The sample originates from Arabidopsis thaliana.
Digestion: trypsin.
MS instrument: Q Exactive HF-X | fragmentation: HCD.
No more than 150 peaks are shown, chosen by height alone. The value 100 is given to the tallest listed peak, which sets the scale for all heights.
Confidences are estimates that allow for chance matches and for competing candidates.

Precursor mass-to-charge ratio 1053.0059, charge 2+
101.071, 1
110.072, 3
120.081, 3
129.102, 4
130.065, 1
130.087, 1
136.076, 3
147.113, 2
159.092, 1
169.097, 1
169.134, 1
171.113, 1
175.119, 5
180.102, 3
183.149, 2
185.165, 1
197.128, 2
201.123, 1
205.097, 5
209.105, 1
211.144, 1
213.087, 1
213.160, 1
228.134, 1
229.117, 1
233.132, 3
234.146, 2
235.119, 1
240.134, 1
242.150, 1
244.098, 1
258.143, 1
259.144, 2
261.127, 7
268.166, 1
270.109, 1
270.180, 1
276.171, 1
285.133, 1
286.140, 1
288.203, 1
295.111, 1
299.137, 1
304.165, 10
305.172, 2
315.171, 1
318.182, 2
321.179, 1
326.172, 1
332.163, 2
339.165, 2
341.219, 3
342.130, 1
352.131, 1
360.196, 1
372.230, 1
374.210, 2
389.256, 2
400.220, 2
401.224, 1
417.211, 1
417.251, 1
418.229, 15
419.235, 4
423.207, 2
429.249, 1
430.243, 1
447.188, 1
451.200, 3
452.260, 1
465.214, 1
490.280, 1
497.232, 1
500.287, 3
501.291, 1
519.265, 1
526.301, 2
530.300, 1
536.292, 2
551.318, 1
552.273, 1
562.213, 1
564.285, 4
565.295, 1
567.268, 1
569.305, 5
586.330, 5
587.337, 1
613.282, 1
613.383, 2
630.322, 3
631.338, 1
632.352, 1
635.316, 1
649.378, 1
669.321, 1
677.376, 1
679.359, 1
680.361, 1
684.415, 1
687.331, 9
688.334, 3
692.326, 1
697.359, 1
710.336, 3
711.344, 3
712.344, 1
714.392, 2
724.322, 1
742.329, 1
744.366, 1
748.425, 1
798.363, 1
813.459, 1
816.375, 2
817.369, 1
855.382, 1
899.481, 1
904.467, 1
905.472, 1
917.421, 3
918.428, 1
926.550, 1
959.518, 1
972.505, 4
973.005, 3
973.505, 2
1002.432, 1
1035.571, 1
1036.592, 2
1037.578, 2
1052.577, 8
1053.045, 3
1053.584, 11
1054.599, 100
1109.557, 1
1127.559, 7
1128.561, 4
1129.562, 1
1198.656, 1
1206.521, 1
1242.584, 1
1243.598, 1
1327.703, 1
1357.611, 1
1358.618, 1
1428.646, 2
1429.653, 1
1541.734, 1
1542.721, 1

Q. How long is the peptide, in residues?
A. It contains 20 residues.

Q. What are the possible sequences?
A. FGVIM(ox)IADDPLTEGPDPSSK
Posterior probability: 99%

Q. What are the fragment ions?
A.
y4	418.229
b3	304.165
y7	687.331
y11	1127.559
b2	205.097
y1-H2O	129.102
b5	564.285
y11+i	1128.561
y4+i	419.235
b5-CH4SO	500.287
y9	917.421
imm(F)	120.081
y7+i	688.334
a4	389.256
y14	1428.646
y8	816.375
y2	234.146
a5	536.292
internal-IM(ox)I	374.210
y1	147.113
b3+i	305.172
y4-H2O	400.220
internal-M(ox)IA	332.163
y9+i	918.428
y14+i	1429.653
b4	417.251
y13	1357.611
y12	1242.584
internal-GVI	270.180
y11+2i	1129.562
internal-VIM(ox)	360.196
a6	649.378
y13+i	1358.618
y12+i	1243.598
y15	1541.734
y8-H2O	798.363
y1-NH3	130.087
b6	677.376
b5-CH4SO+i	501.291
y3	321.179
y4-H2O+i	401.224
y7-H2O	669.321
y11-H2O	1109.557
y6-NH3	613.282
a3	276.171
internal-M(ox)IAD	447.188
internal-DPL	326.172
internal-GPD	270.109